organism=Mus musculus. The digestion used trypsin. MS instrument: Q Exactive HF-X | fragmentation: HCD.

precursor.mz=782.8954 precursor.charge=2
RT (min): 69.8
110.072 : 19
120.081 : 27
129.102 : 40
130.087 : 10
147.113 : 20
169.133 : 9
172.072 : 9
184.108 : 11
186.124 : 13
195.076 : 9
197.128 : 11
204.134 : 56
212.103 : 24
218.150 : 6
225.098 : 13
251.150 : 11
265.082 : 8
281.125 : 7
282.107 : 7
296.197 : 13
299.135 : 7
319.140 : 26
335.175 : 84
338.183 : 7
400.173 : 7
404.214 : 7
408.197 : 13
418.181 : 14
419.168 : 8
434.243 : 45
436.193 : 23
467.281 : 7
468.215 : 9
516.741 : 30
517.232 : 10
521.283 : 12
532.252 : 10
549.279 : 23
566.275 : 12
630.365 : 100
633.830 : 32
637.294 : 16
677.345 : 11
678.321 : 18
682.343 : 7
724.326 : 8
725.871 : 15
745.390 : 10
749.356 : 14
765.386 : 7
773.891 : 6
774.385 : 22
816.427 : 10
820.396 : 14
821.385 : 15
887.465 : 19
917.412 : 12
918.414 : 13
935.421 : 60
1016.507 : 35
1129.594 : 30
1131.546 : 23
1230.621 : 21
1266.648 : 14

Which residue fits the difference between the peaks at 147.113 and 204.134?
The spacing comes out at 57.021. That corresponds to glycine (G), residue mass 57.021.

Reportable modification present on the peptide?
No.

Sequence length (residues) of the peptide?
Number of residues: 15.

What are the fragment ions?
y1	147.113
y2	204.134
y3	335.175
y4	434.243
y6	630.365
y7	745.390
y8	816.427
y9	887.465
y10	1016.507
y11	1129.594
y12	1266.648
y12²⁺	633.830
y13²⁺	677.345
y14²⁺	725.871
b2	212.103
b3	299.135
b4	436.193
b5	549.279
b6	678.321
b7	749.356
b8	820.396
b9	935.421
b9²⁺	468.215
b10²⁺	516.741
b11	1131.546
b11²⁺	566.275
b12	1230.621
y1-H2O	129.102
y1-NH3	130.087
y2-H2O	186.124
b2-NH3	195.076
b3-H2O	281.125
b3-NH3	282.107
b4-H2O	418.181
b4-NH3	419.168
b5-NH3	532.252
b9-H2O	917.412
a2	184.108
a4	408.197
a5	521.283
p-H2O²⁺	773.891
p-NH3²⁺	774.385
internal PV-CO	169.133
internal PV	197.128
internal SH	225.098
internal HL	251.150
internal PVV	296.197
internal SHL	338.183
immonium H	110.072
b9-H2O iso1	918.414

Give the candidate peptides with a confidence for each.
NPSHLEAADPVVMGK (very high, 99%)

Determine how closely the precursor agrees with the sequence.
Using the theoretical m/z of 782.8930, one obtains an error of +3.0 ppm.